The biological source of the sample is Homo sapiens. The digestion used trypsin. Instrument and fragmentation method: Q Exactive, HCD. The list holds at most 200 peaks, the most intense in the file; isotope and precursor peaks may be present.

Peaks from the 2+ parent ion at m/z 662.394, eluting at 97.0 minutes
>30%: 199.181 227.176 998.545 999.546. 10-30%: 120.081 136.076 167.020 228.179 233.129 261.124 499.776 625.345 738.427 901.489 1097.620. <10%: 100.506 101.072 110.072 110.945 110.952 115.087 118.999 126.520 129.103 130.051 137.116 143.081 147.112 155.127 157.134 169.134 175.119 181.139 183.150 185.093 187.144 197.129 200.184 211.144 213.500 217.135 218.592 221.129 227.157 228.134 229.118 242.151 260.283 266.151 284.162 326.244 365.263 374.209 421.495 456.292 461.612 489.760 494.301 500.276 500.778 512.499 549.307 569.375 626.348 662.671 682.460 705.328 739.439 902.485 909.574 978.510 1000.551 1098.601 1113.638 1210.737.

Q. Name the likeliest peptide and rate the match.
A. LLVPYLMEAIR[Label:13C(6)]
Assignment confidence: high, 99%
Not ruled out: -

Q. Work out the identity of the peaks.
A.
  998.545 y8
  227.176 b2
  199.181 a2
  999.546 y8+i
  738.427 y6
  499.776 y8^2
  901.489 y7
  261.124 internal PY
  233.129 internal PY-CO
  625.345 y5
  228.179 b2+i
  1097.620 y9
  136.076 immonium Y
  181.139 y1
  902.485 y7+i
  500.276 y8^2+i
  197.129 internal VP
  1000.551 y8+2i
  365.263 y3
  494.301 y4
  374.209 internal PYL
  200.184 a2+i
  705.328 internal PYLMEA
  549.307 y9^2
  169.134 internal VP-CO
  626.348 y5+i
  500.778 y8^2+2i
  326.244 b3

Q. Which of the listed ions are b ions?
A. b2 and b3.

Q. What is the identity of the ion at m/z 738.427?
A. The ion y6 gives the peak at m/z 738.427; it corresponds to the last 6 residues (LMEAIR), charge 1+.

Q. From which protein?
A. Hydroxyacyl-coenzyme A dehydrogenase, mitochondrial (HADH, Q16836), residues 222 to 232.

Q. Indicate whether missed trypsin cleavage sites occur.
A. There are none.